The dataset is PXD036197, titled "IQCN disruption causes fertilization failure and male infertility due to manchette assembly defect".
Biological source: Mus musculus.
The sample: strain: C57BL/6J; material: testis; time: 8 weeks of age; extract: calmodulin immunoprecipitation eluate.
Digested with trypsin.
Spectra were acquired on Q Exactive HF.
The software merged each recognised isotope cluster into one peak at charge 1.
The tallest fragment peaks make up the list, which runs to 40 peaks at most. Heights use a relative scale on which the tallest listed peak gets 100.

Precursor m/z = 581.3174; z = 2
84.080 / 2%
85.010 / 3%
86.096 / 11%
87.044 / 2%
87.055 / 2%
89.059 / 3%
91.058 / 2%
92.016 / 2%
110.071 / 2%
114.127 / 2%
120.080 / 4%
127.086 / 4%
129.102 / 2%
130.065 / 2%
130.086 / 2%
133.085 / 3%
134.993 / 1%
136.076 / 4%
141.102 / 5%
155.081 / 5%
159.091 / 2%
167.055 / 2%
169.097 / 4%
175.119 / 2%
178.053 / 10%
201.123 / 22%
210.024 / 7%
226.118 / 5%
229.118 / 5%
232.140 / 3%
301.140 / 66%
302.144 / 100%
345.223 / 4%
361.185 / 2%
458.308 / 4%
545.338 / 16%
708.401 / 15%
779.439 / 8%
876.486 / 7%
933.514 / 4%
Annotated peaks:
m/z 86.10: immonium L/I
m/z 136.08: immonium Y
m/z 175.12: y1
m/z 201.12: a2
m/z 226.12: internal GPA
m/z 229.12: b2
m/z 232.14: y2
m/z 345.22: y3
m/z 458.31: y4
m/z 545.34: y5
m/z 708.40: y6
m/z 779.44: y7
m/z 876.49: y8
m/z 933.51: y9
Proposed sequence: DLGPAYSILGR (prob. 99%)
Modifications: none | Precursor error: +1.1 ppm | Share of listed intensity explained: 32% | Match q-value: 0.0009 | Source protein: Ciliary microtubule associated protein 1A (Cimap1a, Q920N1) | Taxon: Mus musculus | Precursor neutral mass: 1160.620 Da | Residues the ladder does not order: D1-L2